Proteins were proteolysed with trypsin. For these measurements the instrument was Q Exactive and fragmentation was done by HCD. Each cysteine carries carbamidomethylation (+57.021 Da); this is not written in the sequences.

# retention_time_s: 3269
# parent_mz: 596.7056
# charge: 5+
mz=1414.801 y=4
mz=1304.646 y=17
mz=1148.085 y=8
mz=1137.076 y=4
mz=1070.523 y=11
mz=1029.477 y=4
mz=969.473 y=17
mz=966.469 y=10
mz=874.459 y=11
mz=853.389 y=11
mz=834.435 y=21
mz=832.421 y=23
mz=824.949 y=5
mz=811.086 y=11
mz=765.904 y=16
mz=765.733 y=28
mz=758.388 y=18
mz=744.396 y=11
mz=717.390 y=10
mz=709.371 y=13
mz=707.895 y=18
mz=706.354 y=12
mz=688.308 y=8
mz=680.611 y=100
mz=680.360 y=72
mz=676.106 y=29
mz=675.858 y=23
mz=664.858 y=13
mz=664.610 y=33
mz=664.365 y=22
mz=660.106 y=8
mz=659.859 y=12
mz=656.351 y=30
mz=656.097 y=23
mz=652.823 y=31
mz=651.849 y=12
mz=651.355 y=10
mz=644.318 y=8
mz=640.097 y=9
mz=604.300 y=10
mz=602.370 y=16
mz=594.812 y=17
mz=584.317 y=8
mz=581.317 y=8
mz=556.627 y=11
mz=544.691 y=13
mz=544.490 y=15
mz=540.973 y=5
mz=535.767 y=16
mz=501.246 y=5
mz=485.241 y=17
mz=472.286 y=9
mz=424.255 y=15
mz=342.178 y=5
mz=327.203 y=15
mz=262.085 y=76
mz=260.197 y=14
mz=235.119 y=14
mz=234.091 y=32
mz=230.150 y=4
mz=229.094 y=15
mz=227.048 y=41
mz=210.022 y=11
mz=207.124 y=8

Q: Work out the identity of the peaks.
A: 260.197: y2, 602.370: y5, 717.390: y6, 832.421: y7, 969.473: y8, 485.241: y8^2, 1070.523: y9, 535.767: y9^2, 604.300: y10^2, 1304.646: y11, 652.823: y11^2, 709.371: y12^2, 765.904: y13^2, 834.435: y14^2, 556.627: y14^3, 1148.085: y20^2, 765.733: y20^3, 874.459: y23^3, 544.490: y24^5, 262.085: b2, 644.318: y11-17^2, 234.091: a2, 327.203: internal-PTK, 424.255: internal-PPTK, 544.691: y24^5 isotope

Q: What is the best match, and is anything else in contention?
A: TCPPTKPGM(ox)LNVHLLPHTHDDVGWLK 99%